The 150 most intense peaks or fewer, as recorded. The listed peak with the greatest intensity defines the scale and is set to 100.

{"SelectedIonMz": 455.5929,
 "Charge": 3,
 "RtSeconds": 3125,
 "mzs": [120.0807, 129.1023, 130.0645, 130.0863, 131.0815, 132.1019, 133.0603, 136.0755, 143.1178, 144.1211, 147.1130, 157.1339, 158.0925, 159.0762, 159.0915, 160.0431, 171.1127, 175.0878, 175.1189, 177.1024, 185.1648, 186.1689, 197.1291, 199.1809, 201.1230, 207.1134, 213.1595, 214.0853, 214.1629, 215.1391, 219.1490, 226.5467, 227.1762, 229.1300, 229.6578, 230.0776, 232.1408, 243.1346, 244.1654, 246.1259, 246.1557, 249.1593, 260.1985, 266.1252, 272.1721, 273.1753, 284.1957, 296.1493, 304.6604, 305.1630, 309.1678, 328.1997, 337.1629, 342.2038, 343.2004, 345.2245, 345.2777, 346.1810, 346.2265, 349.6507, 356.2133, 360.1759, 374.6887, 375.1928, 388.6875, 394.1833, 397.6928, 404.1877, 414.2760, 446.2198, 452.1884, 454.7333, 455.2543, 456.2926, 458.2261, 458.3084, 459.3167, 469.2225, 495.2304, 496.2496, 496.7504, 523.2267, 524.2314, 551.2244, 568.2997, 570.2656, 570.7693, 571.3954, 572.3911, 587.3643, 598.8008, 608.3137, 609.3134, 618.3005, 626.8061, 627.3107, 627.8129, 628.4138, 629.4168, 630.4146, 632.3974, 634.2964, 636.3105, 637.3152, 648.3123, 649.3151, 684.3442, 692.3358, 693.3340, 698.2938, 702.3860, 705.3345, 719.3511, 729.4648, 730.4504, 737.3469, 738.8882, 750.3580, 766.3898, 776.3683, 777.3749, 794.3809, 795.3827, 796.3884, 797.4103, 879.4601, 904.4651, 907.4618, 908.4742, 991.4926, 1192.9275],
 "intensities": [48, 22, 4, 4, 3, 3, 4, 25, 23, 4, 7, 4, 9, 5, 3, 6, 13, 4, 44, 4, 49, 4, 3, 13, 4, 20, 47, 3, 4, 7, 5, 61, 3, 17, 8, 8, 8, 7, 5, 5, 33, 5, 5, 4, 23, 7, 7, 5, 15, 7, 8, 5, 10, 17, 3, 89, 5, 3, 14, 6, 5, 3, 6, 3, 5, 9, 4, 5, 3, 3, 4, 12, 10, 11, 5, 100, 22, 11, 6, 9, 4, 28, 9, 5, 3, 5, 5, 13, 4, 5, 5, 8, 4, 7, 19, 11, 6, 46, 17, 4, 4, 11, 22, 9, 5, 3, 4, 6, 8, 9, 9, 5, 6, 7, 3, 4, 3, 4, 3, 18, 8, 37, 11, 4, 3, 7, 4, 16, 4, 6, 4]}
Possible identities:
  AGAHGELTGLLVAR, 99%
PTMs: none; Calculated monoisotopic mass: 1363.7572 Da; Precursor error: -0.2 ppm; Bonds covered: 10 of 13; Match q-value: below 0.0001
Fragment ions:
* 131.0815 = internal TG-CO
* 143.1178 = internal GL-CO
* 144.1211 = internal GL-CO isotope
* 158.0925 = y1-NH3
* 159.0762 = internal TG
* 171.1127 = internal GL
* 175.1189 = y1
* 185.1648 = internal LV-CO
* 186.1689 = internal LV-CO isotope
* 197.1291 = internal LT-H2O
* 199.1809 = internal LL-CO
* 213.1595 = internal LV
* 214.1629 = internal LV isotope
* 215.1391 = internal LT
* 227.1762 = internal LL
* 229.1300 = y2-NH3
* 229.6578 = y4 2+
* 243.1346 = internal EL
* 246.1557 = y2
* 266.1252 = internal GAH
* 284.1957 = internal GLL
* 309.1678 = a4
* 328.1997 = y3-NH3
* 337.1629 = b4
* 345.2245 = y3
* 346.2265 = y3 isotope
* 360.1759 = b8-H2O 2+
* 388.6875 = b9-H2O 2+
* 394.1833 = b5
* 397.6928 = b9 2+
* 458.3084 = y4
* 495.2304 = a6
* 523.2267 = b6
* 524.2314 = b6 isotope
* 571.3954 = y5
* 608.3137 = a7
* 609.3134 = a7 isotope
* 618.3005 = b7-H2O
* 628.4138 = y6
* 629.4168 = y6 isotope
* 630.4146 = y6 2nd isotope
* 636.3105 = b7
* 637.3152 = b7 isotope
* 719.3511 = b8-H2O
* 729.4648 = y7
* 776.3683 = b9-H2O
* 777.3749 = b9-H2O isotope
* 794.3809 = b9
* 795.3827 = b9 isotope
* 796.3884 = b9 2nd isotope
* 907.4618 = b10

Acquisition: The sample derives from Fervidobacterium pennivorans DSM 9078. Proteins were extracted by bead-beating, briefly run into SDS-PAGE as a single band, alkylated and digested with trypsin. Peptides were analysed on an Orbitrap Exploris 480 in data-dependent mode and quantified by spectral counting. The enzyme used for digestion was trypsin. Which instrument? Orbitrap Exploris 480.